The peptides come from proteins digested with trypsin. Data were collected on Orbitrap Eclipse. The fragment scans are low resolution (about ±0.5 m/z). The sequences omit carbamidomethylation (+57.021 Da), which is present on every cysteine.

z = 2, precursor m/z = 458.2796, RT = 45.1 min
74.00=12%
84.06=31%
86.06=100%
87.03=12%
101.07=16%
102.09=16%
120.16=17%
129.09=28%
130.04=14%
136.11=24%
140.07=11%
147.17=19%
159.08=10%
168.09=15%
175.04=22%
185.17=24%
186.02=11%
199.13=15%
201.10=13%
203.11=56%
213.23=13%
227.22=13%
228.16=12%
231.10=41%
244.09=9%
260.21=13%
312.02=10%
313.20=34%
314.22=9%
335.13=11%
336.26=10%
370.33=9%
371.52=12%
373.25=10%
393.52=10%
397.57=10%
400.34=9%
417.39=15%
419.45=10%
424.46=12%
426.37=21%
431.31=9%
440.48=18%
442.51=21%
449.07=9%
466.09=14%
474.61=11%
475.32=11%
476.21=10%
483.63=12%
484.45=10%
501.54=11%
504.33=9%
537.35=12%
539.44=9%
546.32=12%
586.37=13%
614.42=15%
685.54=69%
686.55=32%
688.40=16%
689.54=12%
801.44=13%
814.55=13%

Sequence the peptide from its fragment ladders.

From precursor m/z 458.2796 and charge 2+, the neutral mass comes to 914.545 Da.

y ladder from the C-terminus, baseline water + proton = 19.018:
y1 147.17: +128.15 = K/Q
y2 260.21: +113.04 = L/I
y3 373.25: +113.04 = L/I
y4 501.54: +128.29 = K/Q
y5 614.42: +112.88 = L/I
y6 685.54: +71.12 = A
y7 814.55: +129.01 = E
Remaining mass between the last y ion and MH+: 101.00 = T

Calculated mass 914.544 Da; matched peptide TEALQILK. Note that the steps do not separate L from I or K from Q.

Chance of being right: 0.95
Peaks accounted for:
147.17	y1+
260.21	y2+
373.25	y3+
501.54	y4+
614.42	y5+
685.54	y6+
814.55	y7+
231.10	b2+
129.09	y1-H2O+
213.23	b2-H2O+
74.00	a1+
203.11	a2+
86.06	imm(L/I)
686.55	y6+ iso1